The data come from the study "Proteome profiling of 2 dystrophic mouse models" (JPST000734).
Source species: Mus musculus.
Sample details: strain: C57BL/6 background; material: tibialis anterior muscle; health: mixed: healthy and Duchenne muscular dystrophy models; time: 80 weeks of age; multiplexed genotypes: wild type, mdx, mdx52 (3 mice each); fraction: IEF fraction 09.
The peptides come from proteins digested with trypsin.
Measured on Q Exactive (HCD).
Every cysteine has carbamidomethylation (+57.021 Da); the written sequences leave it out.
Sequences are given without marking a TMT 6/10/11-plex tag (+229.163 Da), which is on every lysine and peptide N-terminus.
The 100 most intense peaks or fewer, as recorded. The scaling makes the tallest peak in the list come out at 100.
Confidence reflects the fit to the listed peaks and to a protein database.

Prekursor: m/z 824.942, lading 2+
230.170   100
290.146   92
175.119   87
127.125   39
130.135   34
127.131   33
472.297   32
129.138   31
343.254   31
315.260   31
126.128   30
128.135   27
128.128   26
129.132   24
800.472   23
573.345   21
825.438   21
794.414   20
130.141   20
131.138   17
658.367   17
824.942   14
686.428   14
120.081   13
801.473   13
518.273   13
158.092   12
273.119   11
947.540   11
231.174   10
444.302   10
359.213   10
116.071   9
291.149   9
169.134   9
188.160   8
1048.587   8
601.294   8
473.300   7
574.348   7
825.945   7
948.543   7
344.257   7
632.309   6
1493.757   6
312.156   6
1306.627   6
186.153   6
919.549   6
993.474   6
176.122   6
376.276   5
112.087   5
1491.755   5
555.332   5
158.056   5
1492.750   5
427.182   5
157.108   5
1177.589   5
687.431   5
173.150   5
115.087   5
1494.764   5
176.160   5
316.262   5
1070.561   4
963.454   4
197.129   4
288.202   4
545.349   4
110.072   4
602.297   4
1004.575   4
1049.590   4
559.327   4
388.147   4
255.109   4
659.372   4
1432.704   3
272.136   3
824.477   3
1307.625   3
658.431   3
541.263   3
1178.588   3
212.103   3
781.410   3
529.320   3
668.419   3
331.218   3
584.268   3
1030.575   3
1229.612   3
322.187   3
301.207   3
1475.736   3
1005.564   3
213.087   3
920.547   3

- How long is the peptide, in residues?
  Peptide length = 12 residues.

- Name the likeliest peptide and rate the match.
  IETLNFTPVDDR
Estimated confidence: almost certain, 99%

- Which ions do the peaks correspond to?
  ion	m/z
imm(R-NH3)	112.087
imm(F)	120.081
reporter ion	126.128
reporter ion	127.125
reporter ion	127.131
reporter ion	128.128
reporter ion	128.135
reporter ion	129.132
reporter ion	129.138
reporter ion	130.135
reporter ion	130.141
reporter ion	131.138
y1-H2O	157.108
y1-NH3	158.092
int PV-CO	169.134
y1	175.119
y1 M+1	176.122
int PV	197.129
tag ion	230.170
tag ion M+1	231.174
y2-H2O	272.136
y2-NH3	273.119
y2	290.146
y2 M+1	291.149
int PVD	312.156
a1	315.260
a1 M+1	316.262
b1	343.254
b1 M+1	344.257
y3-NH3	388.147
int PVDD	427.182
a2	444.302
b2	472.297
b2 M+1	473.300
a3	545.349
b3-H2O	555.332
b3	573.345
b3 M+1	574.348
y5-NH3	584.268
y5	601.294
y5 M+1	602.297
a4	658.431
b4-H2O	668.419
b4	686.428
b4 M+1	687.431
b5	800.472
b5 M+1	801.473
precursor++	824.942
precursor++ M+1	825.438
precursor++ M+2	825.945
a6	919.549
a6 M+1	920.547
b6	947.540
b6 M+1	948.543
y8	963.454
b7-H2O	1030.575
b7	1048.587
b7 M+1	1049.590
y10	1177.589
y10 M+1	1178.588
y11	1306.627
y11 M+1	1307.625

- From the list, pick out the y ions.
  y1, y2, y5, y8, y10 and y11.

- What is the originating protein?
  Nebulin (Neb, A0A571BF58), residues 4875 to 4886.

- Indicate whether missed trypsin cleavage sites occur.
  No, none.

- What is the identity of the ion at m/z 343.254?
  Identity of m/z 343.254: b1 - the first residue (I), charge 1+.